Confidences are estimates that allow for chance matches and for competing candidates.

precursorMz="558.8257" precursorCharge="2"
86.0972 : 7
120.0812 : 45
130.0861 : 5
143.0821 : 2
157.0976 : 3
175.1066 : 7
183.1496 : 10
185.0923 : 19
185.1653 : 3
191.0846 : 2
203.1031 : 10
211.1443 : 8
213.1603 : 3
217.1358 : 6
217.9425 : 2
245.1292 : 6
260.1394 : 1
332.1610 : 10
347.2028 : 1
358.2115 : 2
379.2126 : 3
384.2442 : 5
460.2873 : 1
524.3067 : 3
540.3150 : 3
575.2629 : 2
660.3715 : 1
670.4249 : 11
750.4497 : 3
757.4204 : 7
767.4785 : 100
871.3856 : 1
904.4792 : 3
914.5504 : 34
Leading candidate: TTFPLPIATR - 99%
Modifications: none; Intensity explained: 88%; Backbone bonds with an ion: 5 of 9; From protein: Ecotropic viral integration site 5 protein homolog (EVI5, O60447); Protein positions: 330-339; Observed mass: 1115.637 Da
Assigned peaks:
- y3, 347.2028
- y4, 460.2873
- y6, 670.4249
- y7, 767.4785
- y7(2+), 384.2442
- y8, 914.5504
- b2, 203.1031
- y5-NH3, 540.3150
- y7-NH3, 750.4497
- b2-H2O, 185.0923
- b3-H2O, 332.1610
- a2, 175.1066
- PL-CO internal, 183.1496
- PL internal, 211.1443
- FP-CO internal, 217.1358
- FP internal, 245.1292
- FPL internal, 358.2115
- immonium L/I, 86.0972
- immonium F, 120.0812

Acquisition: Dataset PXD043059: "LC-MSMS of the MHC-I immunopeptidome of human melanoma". Source organism: Homo sapiens. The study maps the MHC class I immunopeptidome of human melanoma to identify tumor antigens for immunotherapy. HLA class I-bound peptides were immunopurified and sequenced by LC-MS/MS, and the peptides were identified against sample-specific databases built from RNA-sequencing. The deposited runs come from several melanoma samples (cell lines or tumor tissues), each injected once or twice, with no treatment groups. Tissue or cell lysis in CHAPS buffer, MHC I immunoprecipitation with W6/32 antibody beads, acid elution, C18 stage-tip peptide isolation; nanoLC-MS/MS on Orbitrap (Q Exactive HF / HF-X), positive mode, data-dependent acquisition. No digest: the peptides were measured without adding a protease.